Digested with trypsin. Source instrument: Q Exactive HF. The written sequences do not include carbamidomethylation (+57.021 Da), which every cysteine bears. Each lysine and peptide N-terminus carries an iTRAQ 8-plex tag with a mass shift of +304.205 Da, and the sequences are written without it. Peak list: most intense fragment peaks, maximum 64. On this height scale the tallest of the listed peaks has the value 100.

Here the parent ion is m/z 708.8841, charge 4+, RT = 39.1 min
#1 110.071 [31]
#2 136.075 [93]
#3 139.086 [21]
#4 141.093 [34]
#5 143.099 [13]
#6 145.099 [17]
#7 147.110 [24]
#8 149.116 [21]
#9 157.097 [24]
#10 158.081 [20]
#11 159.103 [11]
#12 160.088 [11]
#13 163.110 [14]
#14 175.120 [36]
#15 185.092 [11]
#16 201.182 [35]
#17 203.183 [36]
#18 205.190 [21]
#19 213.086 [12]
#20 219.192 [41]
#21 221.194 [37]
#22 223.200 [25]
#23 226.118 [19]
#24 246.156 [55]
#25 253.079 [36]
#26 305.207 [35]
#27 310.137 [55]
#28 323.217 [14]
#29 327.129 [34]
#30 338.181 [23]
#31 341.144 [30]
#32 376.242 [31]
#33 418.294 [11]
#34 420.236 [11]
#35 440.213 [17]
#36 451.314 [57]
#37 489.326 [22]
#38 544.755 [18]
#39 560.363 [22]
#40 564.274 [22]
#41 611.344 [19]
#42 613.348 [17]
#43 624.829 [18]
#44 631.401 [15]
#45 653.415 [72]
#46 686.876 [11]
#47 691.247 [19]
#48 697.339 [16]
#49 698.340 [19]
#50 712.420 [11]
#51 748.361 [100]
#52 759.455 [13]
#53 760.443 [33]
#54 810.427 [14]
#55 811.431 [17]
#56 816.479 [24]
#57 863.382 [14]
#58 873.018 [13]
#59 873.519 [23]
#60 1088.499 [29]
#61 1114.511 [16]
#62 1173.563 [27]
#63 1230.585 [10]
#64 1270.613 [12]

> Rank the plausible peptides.
1) ALAAEIKPDNLPQDPSPEYR (confidence 0.99)

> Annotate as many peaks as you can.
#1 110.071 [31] unassigned
#2 136.075 [93] imm Y
#3 139.086 [21] unassigned
#4 141.093 [34] unassigned
#5 143.099 [13] unassigned
#6 145.099 [17] unassigned
#7 147.110 [24] unassigned
#8 149.116 [21] unassigned
#9 157.097 [24] unassigned
#10 158.081 [20] unassigned
#11 159.103 [11] unassigned
#12 160.088 [11] unassigned
#13 163.110 [14] unassigned
#14 175.120 [36] y1
#15 185.092 [11] unassigned
#16 201.182 [35] unassigned
#17 203.183 [36] unassigned
#18 205.190 [21] unassigned
#19 213.086 [12] unassigned
#20 219.192 [41] unassigned
#21 221.194 [37] unassigned
#22 223.200 [25] unassigned
#23 226.118 [19] unassigned
#24 246.156 [55] unassigned
#25 253.079 [36] unassigned
#26 305.207 [35] unassigned
#27 310.137 [55] unassigned
#28 323.217 [14] unassigned
#29 327.129 [34] PDN internal
#30 338.181 [23] y2
#31 341.144 [30] PQD internal
#32 376.242 [31] b1
#33 418.294 [11] unassigned
#34 420.236 [11] unassigned
#35 440.213 [17] PDNL internal
#36 451.314 [57] unassigned
#37 489.326 [22] b2
#38 544.755 [18] y9^2
#39 560.363 [22] b3
#40 564.274 [22] y4
#41 611.344 [19] unassigned
#42 613.348 [17] unassigned
#43 624.829 [18] unassigned
#44 631.401 [15] b4
#45 653.415 [72] b7^2
#46 686.876 [11] unassigned
#47 691.247 [19] unassigned
#48 697.339 [16] unassigned
#49 698.340 [19] unassigned
#50 712.420 [11] unassigned
#51 748.361 [100] y6
#52 759.455 [13] b9^2
#53 760.443 [33] b5
#54 810.427 [14] unassigned
#55 811.431 [17] unassigned
#56 816.479 [24] b10^2
#57 863.382 [14] y7
#58 873.018 [13] b11^2
#59 873.519 [23] b6
#60 1088.499 [29] y9
#61 1114.511 [16] unassigned
#62 1173.563 [27] unassigned
#63 1230.585 [10] unassigned
#64 1270.613 [12] unassigned